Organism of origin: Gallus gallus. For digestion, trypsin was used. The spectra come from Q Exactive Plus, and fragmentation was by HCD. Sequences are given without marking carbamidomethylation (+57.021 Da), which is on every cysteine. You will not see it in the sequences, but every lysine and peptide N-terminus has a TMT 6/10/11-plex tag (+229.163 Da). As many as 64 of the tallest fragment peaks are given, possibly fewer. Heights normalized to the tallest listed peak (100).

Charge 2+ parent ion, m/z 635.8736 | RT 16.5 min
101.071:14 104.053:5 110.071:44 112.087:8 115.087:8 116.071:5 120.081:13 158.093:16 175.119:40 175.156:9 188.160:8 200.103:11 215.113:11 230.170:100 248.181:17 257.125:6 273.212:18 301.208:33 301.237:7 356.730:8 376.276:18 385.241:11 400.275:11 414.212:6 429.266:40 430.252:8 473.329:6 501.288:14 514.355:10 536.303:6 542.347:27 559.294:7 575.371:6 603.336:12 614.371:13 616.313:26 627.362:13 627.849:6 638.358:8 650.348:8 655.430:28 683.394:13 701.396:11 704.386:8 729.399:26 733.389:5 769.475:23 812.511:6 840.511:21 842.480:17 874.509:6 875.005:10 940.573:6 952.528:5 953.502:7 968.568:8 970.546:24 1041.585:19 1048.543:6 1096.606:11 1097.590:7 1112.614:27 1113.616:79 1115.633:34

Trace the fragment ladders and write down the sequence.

A neutral mass of 1269.733 Da follows from the precursor at m/z 635.8736 with charge 2+.

Starting from water plus a proton (19.018), the y series reads from the C-terminus:
y1 175.119: +156.101 = R
y? 559.294: +384.175 = an unassigned stretch
y? 616.313: +57.019 = G
y? 729.399: +113.086 = L/I
y? 842.480: +113.081 = L/I
y? 970.546: +128.066 = Q
What remains between the final y ion and the whole peptide (MH+)? 300.19 = A with the terminal +229.16

b series, read from the N-terminus, beginning at a proton (1.007):
b1 301.208: +300.201 = A with the terminal +229.16
b2 429.266: +128.058 = Q
b3 542.347: +113.081 = L/I
b4 655.430: +113.083 = L/I
b? 769.475: +114.045 = a mass that would fit N, or G + G
b? 840.511: +71.036 = A
b? 968.568: +128.057 = Q
Delta (MH+ - H2O - last b): 284.16 = a mass that would fit Q + R

Between the cleavages of b 769.475 and y 559.294, by the precursor mass: 57.02 = G
Between the cleavages of b 968.568 and y 175.119, by the precursor mass: 128.06 = a mass that would fit Q, or A + G

Result: AQLLGGAQ(128.06 Da)R, incomplete where a mass is shown. L = Leu or Ile.

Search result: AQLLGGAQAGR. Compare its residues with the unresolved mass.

- AG: calculated 128.059, observed 128.06
Whole peptide: calculated 1269.736 Da, measured 1269.733.

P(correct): 0.99
Annotation: {"y1": 175.119, "y6": 559.294, "y7": 616.313, "y8": 729.399, "y9": 842.480, "y10": 970.546, "b1": 301.208, "b2": 429.266, "b3": 542.347, "b4": 655.430, "b6": 769.475, "b7": 840.511, "b8": 968.568, "y1-NH3": 158.093, "y2-NH3": 215.113, "y4-NH3": 414.212, "y10-NH3": 953.502, "a1": 273.212, "a3": 514.355, "a7": 812.511, "a8": 940.573, "prec-NH3++": 627.362, "internal-GAQ": 257.125, "Imm-Q": 101.071, "Imm-R-NH3": 112.087, "cleaved tag": 230.170}